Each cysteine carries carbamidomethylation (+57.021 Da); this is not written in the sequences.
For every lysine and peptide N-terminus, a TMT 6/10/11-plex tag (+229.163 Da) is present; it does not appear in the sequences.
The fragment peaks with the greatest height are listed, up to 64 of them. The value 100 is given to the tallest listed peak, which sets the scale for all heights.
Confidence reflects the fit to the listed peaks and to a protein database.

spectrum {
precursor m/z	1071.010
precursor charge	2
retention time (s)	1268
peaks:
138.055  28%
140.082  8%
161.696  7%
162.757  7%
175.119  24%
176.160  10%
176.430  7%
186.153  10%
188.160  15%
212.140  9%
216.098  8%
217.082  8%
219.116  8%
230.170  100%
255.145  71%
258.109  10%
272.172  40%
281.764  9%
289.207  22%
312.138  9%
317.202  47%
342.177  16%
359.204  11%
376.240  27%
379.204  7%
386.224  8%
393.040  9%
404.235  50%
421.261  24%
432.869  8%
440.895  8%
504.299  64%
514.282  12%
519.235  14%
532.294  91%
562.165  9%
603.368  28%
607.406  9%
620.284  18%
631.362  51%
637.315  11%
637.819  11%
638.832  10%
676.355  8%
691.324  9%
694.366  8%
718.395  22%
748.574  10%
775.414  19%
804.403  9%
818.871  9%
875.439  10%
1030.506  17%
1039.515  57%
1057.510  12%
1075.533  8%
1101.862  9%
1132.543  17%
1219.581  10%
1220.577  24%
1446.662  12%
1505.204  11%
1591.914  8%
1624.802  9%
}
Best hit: SSQVSGM[Oxidation]SEQALATCSPR [0.99]
Molecular formula: C82[13C]4H146N25[15N]O33S2; Calculated monoisotopic mass: 2140.0092 Da; Backbone bonds with an ion: 16 of 17; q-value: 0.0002; Protein: General vesicular transport factor p115 (Uso1, P41542); Organism: Rattus norvegicus; Residues whose order the peaks leave open: E9-Q10
Annotated peaks: 230.17 = intact tag, 532.29 = b3, 255.15 = y2-NH3, 504.30 = a3, 631.36 = b4, 404.24 = b2, 317.20 = b1, 272.17 = y2, 603.37 = a4, 376.24 = a2, 175.12 = y1, 289.21 = a1, 718.40 = b5, 775.41 = b6, 620.28 = y5, 1132.54 = y10, 342.18 = y3-NH3, 519.24 = y4, 514.28 = b3-H2O, 1446.66 = y14-CH4SO, 359.20 = y3, 875.44 = y8, 1219.58 = y11, 258.11 = int(EQ), 691.32 = y6, 804.40 = y7, 216.10 = int(SQ), 217.08 = int(SE), 386.22 = b2-H2O

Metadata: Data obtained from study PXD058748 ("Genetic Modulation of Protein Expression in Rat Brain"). The material is from Rattus norvegicus. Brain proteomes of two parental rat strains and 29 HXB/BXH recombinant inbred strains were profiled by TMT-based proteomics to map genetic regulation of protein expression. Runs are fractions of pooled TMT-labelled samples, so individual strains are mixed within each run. Sample conditions: material: whole brain. The protease here was trypsin. How were the spectra acquired? On Orbitrap Fusion, using HCD.